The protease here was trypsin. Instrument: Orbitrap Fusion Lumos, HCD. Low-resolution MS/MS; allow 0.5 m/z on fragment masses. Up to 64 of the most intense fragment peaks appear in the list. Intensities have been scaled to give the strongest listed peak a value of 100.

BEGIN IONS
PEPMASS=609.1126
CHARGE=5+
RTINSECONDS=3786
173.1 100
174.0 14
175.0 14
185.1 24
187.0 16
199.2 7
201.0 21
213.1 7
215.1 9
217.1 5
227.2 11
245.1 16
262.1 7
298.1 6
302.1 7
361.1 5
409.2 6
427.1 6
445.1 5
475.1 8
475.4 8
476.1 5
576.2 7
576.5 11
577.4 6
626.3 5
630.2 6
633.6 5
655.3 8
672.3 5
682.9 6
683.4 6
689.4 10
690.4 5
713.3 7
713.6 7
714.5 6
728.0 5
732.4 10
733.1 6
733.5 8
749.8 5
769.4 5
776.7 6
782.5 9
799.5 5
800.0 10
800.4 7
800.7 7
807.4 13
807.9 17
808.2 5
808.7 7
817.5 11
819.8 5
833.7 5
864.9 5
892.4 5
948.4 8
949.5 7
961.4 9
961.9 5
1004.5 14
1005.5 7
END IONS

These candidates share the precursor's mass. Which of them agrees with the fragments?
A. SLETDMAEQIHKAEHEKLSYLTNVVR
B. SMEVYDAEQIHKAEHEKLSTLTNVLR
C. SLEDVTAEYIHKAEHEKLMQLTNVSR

SLEDVTAEYIHKAEHEKLMQLTNVSR, labeled C. Tally of matched b and y ions: 7 for A, 9 for B and 19 for C.

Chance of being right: 0.99
Fragment annotation: 173.1 is a2, 175.0 is y1, 201.0 is b2, 245.1 is y2-NH3, 262.1 is y2, 302.1 is a3, 361.1 is y3, 427.1 is b4-H2O, 445.1 is b4, 475.1 is y4 or y8++, 576.5 is y5, 577.4 is y5 isotope, 689.4 is y6, 690.4 is y6 isotope, 799.5 is y7-H2O, 800.0 is y20+++, 817.5 is y7, 948.4 is y8, 949.5 is y8 isotope, 961.4 is y16++